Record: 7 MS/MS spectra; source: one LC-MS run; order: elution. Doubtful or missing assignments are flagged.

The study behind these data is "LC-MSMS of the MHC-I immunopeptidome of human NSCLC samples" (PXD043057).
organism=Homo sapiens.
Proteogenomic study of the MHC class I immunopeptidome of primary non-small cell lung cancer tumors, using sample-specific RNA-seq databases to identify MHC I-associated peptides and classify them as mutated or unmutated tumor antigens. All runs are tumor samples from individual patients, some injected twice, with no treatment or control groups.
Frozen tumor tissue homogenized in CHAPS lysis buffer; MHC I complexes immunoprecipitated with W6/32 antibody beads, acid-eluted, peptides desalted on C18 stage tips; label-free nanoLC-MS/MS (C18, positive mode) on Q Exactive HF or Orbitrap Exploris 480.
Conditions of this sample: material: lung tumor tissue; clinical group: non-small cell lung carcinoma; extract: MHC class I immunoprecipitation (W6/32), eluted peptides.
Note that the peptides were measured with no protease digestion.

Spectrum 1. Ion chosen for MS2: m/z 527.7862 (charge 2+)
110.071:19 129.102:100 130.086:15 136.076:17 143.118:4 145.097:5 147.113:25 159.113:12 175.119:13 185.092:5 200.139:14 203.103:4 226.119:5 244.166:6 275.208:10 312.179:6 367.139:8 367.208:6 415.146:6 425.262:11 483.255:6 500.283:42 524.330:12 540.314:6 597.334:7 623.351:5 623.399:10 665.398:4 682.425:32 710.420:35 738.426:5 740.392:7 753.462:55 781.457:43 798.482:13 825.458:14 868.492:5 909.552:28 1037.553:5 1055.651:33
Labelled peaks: 175.119 is y1, 312.179 is y2, 425.262 is y3, 524.330 is y4, 623.399 is y5, 738.426 is y6, 825.458 is y7, 415.146 is b4-17, 110.071 is immonium H
Candidate sequences:
#1 QTSDVVIHR [90%]
Error: +1.1 ppm
Backbone bonds with an ion: 7 of 8
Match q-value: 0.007

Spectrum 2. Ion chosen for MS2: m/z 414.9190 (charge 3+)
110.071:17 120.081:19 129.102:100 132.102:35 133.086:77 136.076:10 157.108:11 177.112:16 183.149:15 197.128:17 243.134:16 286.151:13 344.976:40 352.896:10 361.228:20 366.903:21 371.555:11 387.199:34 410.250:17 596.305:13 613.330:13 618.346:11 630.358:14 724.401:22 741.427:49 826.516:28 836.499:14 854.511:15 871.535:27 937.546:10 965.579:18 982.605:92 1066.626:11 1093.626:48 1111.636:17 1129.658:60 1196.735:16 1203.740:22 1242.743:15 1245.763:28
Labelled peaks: 132.102 is y1, 157.108 is b2^2+, 613.330 is b4, 741.427 is b5, 854.511 is b6, 982.605 is b7, 243.134 is y2-18, 596.305 is b4-17, 724.401 is b5-17, 836.499 is b6-18, 965.579 is b7-17, 826.516 is a6, 1242.743 is precursor
Candidate sequences:
#1 RRNWKLKEL [99%]
Error: -0.4 ppm
Backbone bonds with an ion: 6 of 8
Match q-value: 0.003

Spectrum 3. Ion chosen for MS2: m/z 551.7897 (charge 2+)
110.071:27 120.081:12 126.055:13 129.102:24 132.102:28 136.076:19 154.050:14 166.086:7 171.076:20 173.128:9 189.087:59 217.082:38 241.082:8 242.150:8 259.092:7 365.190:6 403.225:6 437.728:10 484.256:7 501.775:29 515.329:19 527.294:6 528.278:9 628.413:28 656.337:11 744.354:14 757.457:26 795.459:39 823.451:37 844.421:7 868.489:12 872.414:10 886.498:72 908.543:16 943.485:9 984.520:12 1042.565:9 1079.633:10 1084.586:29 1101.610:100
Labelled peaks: 132.102 is y1, 515.329 is y4, 628.413 is y5, 757.457 is y6, 886.498 is y7, 217.082 is b2, 744.354 is b6, 872.414 is b7, 868.489 is y7-18, 189.087 is a2, 844.421 is a7, 527.294 is int. EIRQ, 528.278 is int. EEIR
Candidate sequences:
#1 SEEEIRQVL [99%]
Error: -1.6 ppm
Backbone bonds with an ion: 7 of 8
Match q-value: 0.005

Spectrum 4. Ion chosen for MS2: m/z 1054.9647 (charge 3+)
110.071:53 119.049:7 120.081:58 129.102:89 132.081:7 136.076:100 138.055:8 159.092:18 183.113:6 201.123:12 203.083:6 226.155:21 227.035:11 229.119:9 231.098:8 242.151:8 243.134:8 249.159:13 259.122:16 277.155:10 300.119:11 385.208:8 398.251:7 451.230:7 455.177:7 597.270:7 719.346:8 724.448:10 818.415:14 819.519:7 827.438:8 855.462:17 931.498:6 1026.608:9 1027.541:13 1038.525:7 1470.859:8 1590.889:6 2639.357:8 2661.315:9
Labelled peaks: -
Candidate sequences: unidentified

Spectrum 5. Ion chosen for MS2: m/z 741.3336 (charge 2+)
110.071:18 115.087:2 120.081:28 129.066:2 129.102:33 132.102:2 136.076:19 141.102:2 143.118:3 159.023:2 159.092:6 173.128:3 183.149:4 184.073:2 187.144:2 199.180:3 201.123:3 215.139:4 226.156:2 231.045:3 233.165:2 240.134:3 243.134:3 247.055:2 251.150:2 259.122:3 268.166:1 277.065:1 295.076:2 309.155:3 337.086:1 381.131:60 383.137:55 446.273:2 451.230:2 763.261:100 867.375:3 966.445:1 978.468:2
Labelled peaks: -
Candidate sequences: not identified

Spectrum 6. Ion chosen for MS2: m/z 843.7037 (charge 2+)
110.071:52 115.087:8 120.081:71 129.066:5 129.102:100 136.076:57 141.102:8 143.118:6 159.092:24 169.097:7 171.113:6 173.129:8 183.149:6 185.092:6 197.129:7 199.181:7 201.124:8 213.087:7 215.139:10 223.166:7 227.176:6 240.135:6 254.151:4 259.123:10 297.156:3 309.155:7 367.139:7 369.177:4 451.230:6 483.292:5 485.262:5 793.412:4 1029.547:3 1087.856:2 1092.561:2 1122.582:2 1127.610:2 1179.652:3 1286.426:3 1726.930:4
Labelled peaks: -
Candidate sequences: not identified

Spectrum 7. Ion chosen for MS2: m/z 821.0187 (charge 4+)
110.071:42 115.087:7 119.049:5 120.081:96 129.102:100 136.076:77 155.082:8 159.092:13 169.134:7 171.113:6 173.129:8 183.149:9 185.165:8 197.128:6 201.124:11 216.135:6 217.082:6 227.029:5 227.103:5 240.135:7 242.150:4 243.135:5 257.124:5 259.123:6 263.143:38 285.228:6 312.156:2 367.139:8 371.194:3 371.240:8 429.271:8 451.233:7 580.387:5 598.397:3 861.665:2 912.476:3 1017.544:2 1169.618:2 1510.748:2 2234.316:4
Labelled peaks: -
Candidate sequences: not identified